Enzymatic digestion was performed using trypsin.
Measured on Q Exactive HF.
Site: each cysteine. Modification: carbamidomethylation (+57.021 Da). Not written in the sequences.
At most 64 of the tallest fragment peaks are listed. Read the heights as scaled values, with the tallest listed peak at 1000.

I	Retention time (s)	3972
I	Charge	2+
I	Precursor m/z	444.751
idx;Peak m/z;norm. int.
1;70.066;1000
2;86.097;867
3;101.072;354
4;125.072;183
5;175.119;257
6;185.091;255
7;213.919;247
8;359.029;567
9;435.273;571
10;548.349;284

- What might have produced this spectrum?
  * DPQIFLR - strong

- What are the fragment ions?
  [(70.066, "Imm-P"), (86.097, "Imm-L/I"), (435.273, "y3"), (101.072, "Imm-Q"), (548.349, "y4"), (175.119, "y1"), (185.091, "a2")]

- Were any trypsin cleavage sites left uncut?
  There are none.

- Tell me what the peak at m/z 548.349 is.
  The signal at m/z 548.349 corresponds to y4, namely the last 4 residues (IFLR), charge 1+.

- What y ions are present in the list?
  y1, y3 and y4.